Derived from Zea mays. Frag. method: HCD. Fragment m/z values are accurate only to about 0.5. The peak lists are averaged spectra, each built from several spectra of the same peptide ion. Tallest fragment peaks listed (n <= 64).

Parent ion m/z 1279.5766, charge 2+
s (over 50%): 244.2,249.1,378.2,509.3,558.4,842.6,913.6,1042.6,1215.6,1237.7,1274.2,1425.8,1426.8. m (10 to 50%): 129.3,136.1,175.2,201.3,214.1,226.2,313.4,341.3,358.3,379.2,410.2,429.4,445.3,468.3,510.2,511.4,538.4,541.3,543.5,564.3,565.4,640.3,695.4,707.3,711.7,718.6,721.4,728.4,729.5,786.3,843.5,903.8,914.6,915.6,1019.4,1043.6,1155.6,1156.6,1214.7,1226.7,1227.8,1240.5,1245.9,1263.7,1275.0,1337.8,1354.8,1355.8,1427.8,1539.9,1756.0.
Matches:
#1 TM(ox)EMMYTDIAQALEAN(deam)GIEANPK	0.90
#2 TM(ox)EMMYTDIAQ(deam)ALEANGIEANPK	0.10
The doubt is over which residue is modified.
Protein's organism: Zea mays
Residues whose order the peaks leave open: T1-M2, T7-D8, Q11-A12, E14-N16, G17-I18, P22-K23
Ion assignments (first sequence):
* 244.2 = y(2)
* 358.3 = y(3)
* 429.4 = y(4)
* 558.4 = y(5)
* 728.4 = y(7)
* 1043.6 = y(10)
* 1156.6 = y(11)
* 1355.8 = y(13)
* 1426.8 = y(14)
* 1539.9 = y(15)
* 1756.0 = y(17)
* 1155.6 = y(21)^2+
* 249.1 = b(2)
* 378.2 = b(3)
* 509.3 = b(4)
* 640.3 = b(5)
* 1019.4 = b(8)
* 226.2 = y(2)-18
* 341.3 = y(3)-17
* 541.3 = y(5)-17
* 1337.8 = y(13)-18
* 786.3 = b(6)-17
* 136.1 = Y immonium
* 379.2 = b(3) 13C
* 510.2 = b(4) 13C
* 1427.8 = y(14) 13C